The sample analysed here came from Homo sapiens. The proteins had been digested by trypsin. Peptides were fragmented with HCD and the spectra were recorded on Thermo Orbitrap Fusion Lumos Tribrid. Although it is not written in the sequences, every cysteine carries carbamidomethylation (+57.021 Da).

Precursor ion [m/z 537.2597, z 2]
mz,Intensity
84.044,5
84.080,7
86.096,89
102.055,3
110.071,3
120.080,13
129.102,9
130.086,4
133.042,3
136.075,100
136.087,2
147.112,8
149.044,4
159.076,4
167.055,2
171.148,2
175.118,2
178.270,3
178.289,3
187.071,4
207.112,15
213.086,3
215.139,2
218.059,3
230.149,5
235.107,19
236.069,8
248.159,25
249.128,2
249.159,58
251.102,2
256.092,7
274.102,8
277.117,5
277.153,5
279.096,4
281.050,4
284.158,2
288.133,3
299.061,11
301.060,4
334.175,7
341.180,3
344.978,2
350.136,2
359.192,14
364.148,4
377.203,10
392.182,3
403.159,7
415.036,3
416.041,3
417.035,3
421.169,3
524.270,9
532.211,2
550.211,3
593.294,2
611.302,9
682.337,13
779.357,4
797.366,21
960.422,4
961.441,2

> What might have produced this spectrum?
LYDASFETK 99%

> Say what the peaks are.
84.04 imm. E-H2O; 84.08 imm. K-NH3; 86.10 imm. L/I; 102.06 imm. E; 120.08 imm. F; 129.10 y1-H2O; 130.09 y1-NH3; 136.08 imm. Y; 147.11 y1; 159.08 internal-AS; 187.07 internal-DA; 207.11 internal-SF-CO; 230.15 y2-H2O; 235.11 internal-SF; 248.16 y2; 249.16 a2; 251.10 internal-YD-CO; 256.09 internal-DAS-H2O; 274.10 internal-DAS; 277.12 internal-FE; 277.15 b2; 279.10 internal-YD; 350.14 internal-YDA; 359.19 y3-H2O; 364.15 internal-SFE; 377.20 y3; 392.18 b3; 421.17 internal-DASF; 524.27 y4; 593.29 y5-H2O; 611.30 y5; 682.34 y6; 779.36 y7-H2O; 797.37 y7; 960.42 y8

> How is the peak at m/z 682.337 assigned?
Assignment for m/z 682.337: y6, i.e. the last 6 residues (ASFETK), charge 1+.

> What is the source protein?
Destrin (DSTN, P60981), residues 84 to 92.

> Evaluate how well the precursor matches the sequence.
By calculation the m/z is 537.2611, which means an error of -2.6 ppm.

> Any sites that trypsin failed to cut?
No site was missed.